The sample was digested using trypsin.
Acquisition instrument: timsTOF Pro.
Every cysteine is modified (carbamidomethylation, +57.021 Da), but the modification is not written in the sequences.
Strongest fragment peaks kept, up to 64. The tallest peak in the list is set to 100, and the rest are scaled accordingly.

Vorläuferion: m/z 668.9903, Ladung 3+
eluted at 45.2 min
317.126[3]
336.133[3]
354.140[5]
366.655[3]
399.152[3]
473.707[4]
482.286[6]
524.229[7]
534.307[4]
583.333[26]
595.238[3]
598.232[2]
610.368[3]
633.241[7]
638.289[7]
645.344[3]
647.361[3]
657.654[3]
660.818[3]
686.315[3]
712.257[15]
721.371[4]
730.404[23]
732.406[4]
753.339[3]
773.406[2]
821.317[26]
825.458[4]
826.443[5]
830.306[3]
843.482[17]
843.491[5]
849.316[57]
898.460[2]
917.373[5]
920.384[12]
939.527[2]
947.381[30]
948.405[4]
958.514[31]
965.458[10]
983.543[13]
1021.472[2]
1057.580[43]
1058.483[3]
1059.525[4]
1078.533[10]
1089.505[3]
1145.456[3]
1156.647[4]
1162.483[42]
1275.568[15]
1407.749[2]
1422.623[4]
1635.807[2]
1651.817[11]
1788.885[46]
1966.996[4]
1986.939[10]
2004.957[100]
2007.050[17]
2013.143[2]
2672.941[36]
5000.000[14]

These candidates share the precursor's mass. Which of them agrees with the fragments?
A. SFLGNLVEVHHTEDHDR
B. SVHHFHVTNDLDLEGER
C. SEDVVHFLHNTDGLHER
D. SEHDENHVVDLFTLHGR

SEHDENHVVDLFTLHGR, listed as D. For the b and y ions, the match counts are 0 for A, 1 for B, 1 for C and 19 for D.

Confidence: very strong, 99%
Marked peaks: 336.133 [b3-H2O], 354.140 [b3], 482.286 [y4], 524.229 [b9++], 583.333 [y5], 638.289 [b11++], 647.361 [y11++], 712.257 [b6], 730.404 [y6], 753.339 [b13-H2O++], 821.317 [a7], 843.482 [y7], 849.316 [b7], 958.514 [y8], 1057.580 [y9], 1145.456 [b10-NH3], 1156.647 [y10], 1162.483 [b10], 1275.568 [b11], 1407.749 [y12], 1422.623 [b12], 1651.817 [y14], 1788.885 [y15], 2004.957 [parent]